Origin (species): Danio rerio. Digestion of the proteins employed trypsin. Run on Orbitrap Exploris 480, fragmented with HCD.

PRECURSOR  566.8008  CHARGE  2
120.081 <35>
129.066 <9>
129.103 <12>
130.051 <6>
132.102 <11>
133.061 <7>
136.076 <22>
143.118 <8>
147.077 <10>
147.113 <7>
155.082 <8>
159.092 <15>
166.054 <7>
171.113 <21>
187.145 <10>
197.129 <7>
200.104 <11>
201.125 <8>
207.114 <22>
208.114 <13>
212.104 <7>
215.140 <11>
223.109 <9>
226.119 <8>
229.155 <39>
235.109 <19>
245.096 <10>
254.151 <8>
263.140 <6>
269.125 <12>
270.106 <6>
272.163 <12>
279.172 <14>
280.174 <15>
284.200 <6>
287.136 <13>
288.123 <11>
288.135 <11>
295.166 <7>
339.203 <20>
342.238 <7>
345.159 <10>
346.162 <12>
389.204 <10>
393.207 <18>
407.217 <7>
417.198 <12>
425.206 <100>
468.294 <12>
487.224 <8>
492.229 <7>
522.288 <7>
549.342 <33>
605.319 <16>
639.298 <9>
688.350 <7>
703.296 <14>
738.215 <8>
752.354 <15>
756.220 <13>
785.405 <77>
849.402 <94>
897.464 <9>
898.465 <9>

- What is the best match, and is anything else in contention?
  1. LGIPM[Oxidation]LETDK 0.99

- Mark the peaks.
  129.103 (y1-H2O+) | 143.118 (a2+) | 147.113 (y1+) | 171.113 (b2+) | 284.200 (b3+) | 346.162 (y3-NH3+) | 393.207 (y7-CH4SO++) | 425.206 (y7++) | 487.224 (internal-PM[Oxidation]LE) | 492.229 (y4+) | 605.319 (y5+) | 688.350 (y6-CH4SO+) | 703.296 (internal-PM[Oxidation]LETD) | 752.354 (y6+) | 785.405 (y7-CH4SO+) | 849.402 (y7+)

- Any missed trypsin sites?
  No.

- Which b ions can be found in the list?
  b2 and b3.

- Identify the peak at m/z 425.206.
  The peak at m/z 425.206 belongs to y7++, i.e. the last 7 residues (PMLETDK), charge 2+.